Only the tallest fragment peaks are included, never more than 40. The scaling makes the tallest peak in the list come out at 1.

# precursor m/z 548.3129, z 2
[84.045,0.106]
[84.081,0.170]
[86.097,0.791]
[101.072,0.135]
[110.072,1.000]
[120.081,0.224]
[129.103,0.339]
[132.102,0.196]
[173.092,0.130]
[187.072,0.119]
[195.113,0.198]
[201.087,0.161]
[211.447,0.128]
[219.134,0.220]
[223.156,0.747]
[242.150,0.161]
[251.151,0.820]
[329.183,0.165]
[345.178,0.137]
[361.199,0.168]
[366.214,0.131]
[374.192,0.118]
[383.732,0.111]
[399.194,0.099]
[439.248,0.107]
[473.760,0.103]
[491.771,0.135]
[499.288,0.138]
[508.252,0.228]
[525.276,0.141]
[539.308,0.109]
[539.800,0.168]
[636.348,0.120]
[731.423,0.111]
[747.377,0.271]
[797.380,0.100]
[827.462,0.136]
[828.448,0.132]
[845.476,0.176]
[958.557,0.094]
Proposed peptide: HLQEKLQSL (prob. 99%)
Calculated mass: 1094.6084 Da | Mass error: +2.6 ppm | Bond coverage: 6 of 8 | Source protein: Centromere protein F (CENPF, P49454) | Location: 2032-2040 | Taxon: Homo sapiens | Precursor neutral mass: 1094.611 Da | Residues the ladder does not order: Q3-E4, L6-Q7
Matched peaks:
immonium E-H2O 84.05
immonium K-NH3 84.08
immonium L/I 86.10
immonium Q 101.07
immonium H 110.07
y1 132.10
y2 219.13
a2 223.16
internal-LQ 242.15
b2 251.15
y3-H2O 329.18
b3-H2O 361.20
b6-H2O(2+) 366.21
b7(2+) 439.25
b8-H2O(2+) 473.76
internal-LQEK 499.29
b4 508.25
prec-H2O(2+) 539.31
prec-NH3(2+) 539.80
b5 636.35
b6-H2O 731.42
y7-H2O 827.46
y7-NH3 828.45
y7 845.48
y8 958.56

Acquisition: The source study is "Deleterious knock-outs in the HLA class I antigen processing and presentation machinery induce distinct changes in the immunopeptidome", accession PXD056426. Sample organism: Homo sapiens. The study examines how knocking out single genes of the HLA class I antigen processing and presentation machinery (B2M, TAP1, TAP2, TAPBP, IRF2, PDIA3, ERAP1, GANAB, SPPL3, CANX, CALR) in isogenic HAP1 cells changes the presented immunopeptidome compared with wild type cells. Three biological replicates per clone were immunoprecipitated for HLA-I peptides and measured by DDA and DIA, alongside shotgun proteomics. The sample: strain: HAP1; material: cultured cells; extract: HLA class I immunopeptides (W6/32 immunoprecipitation). Prep note: protease digestion skipped. Which instrument and fragmentation? Q Exactive HF and HCD.